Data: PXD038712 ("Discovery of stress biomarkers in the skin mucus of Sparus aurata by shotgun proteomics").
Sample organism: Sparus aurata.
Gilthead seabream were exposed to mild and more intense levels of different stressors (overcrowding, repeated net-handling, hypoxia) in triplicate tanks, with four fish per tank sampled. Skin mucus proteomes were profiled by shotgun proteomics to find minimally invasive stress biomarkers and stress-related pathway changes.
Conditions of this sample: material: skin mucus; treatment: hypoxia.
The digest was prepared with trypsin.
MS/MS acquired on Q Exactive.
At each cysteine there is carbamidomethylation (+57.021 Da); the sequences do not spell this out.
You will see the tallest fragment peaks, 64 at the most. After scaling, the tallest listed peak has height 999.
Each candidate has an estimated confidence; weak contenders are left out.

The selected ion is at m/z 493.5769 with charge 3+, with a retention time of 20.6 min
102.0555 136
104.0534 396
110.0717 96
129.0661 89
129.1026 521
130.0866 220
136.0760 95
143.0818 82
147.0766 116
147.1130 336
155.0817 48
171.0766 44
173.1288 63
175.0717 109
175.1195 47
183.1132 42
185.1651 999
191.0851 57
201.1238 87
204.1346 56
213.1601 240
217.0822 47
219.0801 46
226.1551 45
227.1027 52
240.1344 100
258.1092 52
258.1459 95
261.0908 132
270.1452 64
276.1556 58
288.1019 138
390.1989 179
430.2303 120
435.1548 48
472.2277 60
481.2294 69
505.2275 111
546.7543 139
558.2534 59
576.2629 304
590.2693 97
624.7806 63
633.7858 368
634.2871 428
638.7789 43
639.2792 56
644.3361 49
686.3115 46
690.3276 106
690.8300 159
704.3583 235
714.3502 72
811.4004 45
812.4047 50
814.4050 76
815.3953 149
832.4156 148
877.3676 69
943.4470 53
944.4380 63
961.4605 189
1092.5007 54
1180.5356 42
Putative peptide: VLSSMEQKADNEK (99%)
Mods: none
Calculated mass: 1477.7083 Da
Mass error: +0.4 ppm
Share of listed intensity explained: 81%
Backbone bonds with an ion: 12 of 12
Protein match: 14-3-3 domain-containing protein (ywhaz, A0A671TNW1)
Residues: 63-75
Species: Sparus aurata
Neutral mass: 1477.709 Da
Residues whose order the peaks leave open: none
Matched peaks: E immonium (102.0555), M immonium (104.0534), y1-H2O (129.1026), y1-NH3 (130.0866), internal-SS-CO (147.0766), y1 (147.1130), internal-LS-CO (173.1288), internal-SS (175.0717), internal-LS-H2O (183.1132), a2 (185.1651), internal-SM-CO (191.0851), internal-LS (201.1238), b2 (213.1601), internal-SM (219.0801), internal-EQ (258.1092), y2-H2O (258.1459), internal-ME (261.0908), y2 (276.1556), y3 (390.1989), internal-SSME (435.1548), y8-H2O++ (472.2277), y8++ (481.2294), y4 (505.2275), y9++ (546.7543), y5-H2O (558.2534), y5 (576.2629), y10++ (590.2693), y11-H2O++ (624.7806), y11++ (633.7858), y11++ 13C (634.2871), y12++ (690.3276), y12++ 13C (690.8300), y6 (704.3583), y7-H2O (814.4050), y7-NH3 (815.3953), y7 (832.4156), y8-H2O (943.4470), y8-NH3 (944.4380), y8 (961.4605), y9 (1092.5007)